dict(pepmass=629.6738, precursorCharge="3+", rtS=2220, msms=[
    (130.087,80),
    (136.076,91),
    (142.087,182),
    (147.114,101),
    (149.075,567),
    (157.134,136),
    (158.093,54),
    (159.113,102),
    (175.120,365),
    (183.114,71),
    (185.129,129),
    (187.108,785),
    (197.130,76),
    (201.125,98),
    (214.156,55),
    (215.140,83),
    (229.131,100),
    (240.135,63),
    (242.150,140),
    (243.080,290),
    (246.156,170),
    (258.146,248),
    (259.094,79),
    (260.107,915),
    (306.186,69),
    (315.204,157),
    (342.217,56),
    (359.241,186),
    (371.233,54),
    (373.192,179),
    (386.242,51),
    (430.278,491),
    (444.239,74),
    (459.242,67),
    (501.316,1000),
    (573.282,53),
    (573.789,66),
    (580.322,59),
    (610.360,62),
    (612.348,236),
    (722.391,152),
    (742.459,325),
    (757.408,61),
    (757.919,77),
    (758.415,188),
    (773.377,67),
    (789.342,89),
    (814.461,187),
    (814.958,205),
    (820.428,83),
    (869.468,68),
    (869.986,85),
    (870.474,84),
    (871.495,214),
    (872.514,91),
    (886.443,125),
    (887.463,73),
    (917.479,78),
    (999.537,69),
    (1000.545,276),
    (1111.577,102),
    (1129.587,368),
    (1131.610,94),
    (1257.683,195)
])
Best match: MQLAK(+58.01)KEEELQAALAR
Estimated probability: 0.70
Could also be: anything else 0.30
Precursor neutral mass: 1886.000 Da
Fragment annotation: 157.134 [internal LA-CO] | 158.093 [y1-NH3] | 175.120 [y1] | 185.129 [internal LA] | 214.156 [internal QL-CO] | 229.131 [y2-NH3] | 242.150 [internal QL] | 243.080 [b2-NH3] | 246.156 [y2] | 258.146 [internal AK(+58.01)] | 259.094 [internal EE] | 260.107 [b2] | 315.204 [internal K(+58.01)K] | 342.217 [y3-NH3] | 359.241 [y3] | 373.192 [b3] | 386.242 [internal AK(+58.01)K] | 430.278 [y4] | 444.239 [b7^2] | 501.316 [y5] | 573.282 [b9^2] | 573.789 [b9^2 isotope] | 612.348 [y6-NH3] | 722.391 [y12^2] | 742.459 [y7] | 757.919 [y13^2] | 814.461 [y14^2] | 814.958 [y14^2 isotope] | 871.495 [y8] | 887.463 [b7] | 1000.545 [y9] | 1111.577 [y10-H2O] | 1129.587 [y10] | 1257.683 [y11]

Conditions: The sample was obtained from Homo sapiens. Experimental condition: material: primary hepatic stellate cells; treatment: vehicle (PBS); time: 1 h; extract: anti-His tag co-immunoprecipitation. Proteolysis: trypsin. Spectra were acquired by HCD fragmentation; the instrument was Orbitrap Fusion.